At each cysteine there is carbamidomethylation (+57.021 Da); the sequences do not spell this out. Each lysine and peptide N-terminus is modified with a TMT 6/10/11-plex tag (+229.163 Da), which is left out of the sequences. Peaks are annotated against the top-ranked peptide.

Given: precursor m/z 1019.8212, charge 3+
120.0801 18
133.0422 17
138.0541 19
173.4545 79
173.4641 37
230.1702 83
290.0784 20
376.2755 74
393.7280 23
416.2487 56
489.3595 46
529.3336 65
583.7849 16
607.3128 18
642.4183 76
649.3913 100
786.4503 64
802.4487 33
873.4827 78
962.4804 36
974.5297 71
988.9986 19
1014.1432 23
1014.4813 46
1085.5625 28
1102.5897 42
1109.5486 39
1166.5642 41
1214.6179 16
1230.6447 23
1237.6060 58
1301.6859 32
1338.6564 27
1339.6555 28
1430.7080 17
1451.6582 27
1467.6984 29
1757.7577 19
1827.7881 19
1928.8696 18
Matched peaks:
376.2755	y1 +K
489.3595	y2 +L
649.3913	y3 +C
786.4503	y4 +H
393.7280	y4++
873.4827	y5 +S
974.5297	y6 +T
1102.5897	y7 +Q
1230.6447	y8 +Q
1301.6859	y9 +A
416.2487	b1 +W
529.3336	b2 +L
642.4183	b3 +I
802.4487	b4 +C
962.4804	b5 +C
1109.5486	b6 +F
1166.5642	b7 +G
1237.6060	b8 +A
1338.6564	b9 +T
1467.6984	b10 +E
1085.5625	y7-NH3
607.3128	y8-NH3++
1014.1432	prec-NH3+++
290.0784	EC internal
120.0801	imm(F)
133.0422	imm(C(cam))
230.1702	cleaved tag
1014.4813	prec-NH3+++ isotope
1339.6555	b9 isotope
Call: WLICCFGATECEAQQTSHCLK
How sure: 99%
Mods: only the fixed ones
Chemical formula: C125[13C]8H207N33[15N]2O39S4
Monoisotopic mass: 3056.4382 Da
Explained intensity: 82%
Backbone bonds with an ion: 19 of 20
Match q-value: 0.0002
Protein: Barrier-to-autointegration factor-like protein (BANF2, Q9H503)
Location: 63-83

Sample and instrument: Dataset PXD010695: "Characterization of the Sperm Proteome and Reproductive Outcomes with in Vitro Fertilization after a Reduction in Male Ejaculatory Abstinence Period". The sample was prepared from Homo sapiens. The protease here was trypsin. These are HCD spectra acquired on Orbitrap Fusion.